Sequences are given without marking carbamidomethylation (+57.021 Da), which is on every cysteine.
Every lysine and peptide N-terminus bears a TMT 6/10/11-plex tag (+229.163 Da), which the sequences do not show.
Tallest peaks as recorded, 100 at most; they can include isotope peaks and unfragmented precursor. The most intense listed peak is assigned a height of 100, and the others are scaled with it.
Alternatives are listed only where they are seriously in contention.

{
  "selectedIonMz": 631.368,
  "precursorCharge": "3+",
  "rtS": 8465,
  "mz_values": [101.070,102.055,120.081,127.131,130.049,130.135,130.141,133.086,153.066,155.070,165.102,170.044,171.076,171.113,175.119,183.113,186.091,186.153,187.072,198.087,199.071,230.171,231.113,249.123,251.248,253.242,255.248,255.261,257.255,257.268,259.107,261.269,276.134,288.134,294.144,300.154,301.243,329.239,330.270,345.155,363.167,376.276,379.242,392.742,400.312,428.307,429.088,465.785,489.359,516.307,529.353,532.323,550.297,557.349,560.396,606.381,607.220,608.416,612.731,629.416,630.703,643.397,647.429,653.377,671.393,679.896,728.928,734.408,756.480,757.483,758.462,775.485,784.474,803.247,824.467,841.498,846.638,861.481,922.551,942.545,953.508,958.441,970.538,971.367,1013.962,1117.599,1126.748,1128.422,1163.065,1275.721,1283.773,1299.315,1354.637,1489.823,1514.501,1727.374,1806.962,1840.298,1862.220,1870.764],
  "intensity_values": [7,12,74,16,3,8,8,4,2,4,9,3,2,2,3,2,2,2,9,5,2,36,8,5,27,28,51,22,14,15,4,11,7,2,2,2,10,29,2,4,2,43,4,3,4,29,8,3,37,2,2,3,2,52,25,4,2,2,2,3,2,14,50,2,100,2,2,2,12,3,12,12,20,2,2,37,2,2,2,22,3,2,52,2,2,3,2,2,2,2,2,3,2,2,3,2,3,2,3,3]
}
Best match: VVENLGEFQSALK (firm)
Modifications: only the fixed ones | Monoisotopic mass: 1891.0821 Da | Precursor neutral mass: 1891.082 Da | Order taken from the database: none
Peak labels:
mz,ion
376.276,y1
489.359,y2
560.396,y3
647.429,y4
775.485,y5
922.551,y6
329.239,b1
428.307,b2
557.349,b3
671.393,b4
784.474,b5
841.498,b6
970.538,b7
1117.599,b8
629.416,y4-18
758.462,y5-17
379.242,y5-18(2+)
653.377,b4-18
824.467,b6-17
953.508,b7-17
301.243,a1
400.312,a2
529.353,a3
643.397,a4
756.480,a5
942.545,a7
171.113,internal LG
187.072,internal GE
276.134,internal FQ
300.154,internal LGE
345.155,internal FQS-18
363.167,internal FQS
101.070,imm(Q)
102.055,imm(E)
120.081,imm(F)
230.171,tag ion
127.131,reporter ion
130.135,reporter ion
130.141,reporter ion
757.483,a5 M+1

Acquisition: Sample organism: Cyprinodon variegatus. Sample details: run type: fraction series; material: liver; sex: male; TMT mix: 5 ethinyl estradiol 100 ng/L pools and 5 solvent control (DMSO) pools; time: 7 days exposure. Protease: trypsin. Spectra were acquired on LTQ Orbitrap Elite.